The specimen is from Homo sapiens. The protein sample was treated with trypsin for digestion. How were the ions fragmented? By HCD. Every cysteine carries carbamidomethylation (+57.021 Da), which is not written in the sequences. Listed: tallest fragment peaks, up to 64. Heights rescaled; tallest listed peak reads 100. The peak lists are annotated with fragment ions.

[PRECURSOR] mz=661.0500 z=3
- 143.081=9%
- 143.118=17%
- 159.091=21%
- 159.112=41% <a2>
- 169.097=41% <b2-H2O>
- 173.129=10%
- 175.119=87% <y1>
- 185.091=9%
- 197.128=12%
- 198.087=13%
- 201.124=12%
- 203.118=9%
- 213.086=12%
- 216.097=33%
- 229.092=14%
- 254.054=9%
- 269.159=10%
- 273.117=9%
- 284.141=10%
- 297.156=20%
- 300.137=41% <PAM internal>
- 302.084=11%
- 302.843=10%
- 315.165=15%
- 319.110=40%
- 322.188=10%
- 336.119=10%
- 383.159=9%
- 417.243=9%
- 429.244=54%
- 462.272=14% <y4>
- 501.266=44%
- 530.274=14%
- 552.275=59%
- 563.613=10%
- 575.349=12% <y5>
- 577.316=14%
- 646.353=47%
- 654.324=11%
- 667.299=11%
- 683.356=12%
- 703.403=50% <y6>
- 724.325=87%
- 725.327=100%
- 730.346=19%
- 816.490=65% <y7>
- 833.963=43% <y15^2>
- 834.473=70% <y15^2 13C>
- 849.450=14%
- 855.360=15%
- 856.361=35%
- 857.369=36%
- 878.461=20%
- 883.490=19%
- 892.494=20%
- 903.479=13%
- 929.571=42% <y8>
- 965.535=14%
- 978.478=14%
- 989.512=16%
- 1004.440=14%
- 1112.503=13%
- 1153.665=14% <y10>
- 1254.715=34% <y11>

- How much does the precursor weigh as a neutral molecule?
  That works out to 1980.128 Da: (m/z − 1.00728) × 3.

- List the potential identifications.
  SVKPAMITSHLIQLSLSR, probability 99%

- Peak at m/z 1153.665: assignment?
  The m/z 1153.665 peak is y10, meaning the last 10 residues (SHLIQLSLSR), charge 1+.

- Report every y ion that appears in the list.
  y1, y4, y5, y6, y7, y8, y10, y11 and y15.

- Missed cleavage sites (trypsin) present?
  None.

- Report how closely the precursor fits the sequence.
  The theoretical m/z is 661.0469, which gives an error of +4.6 ppm.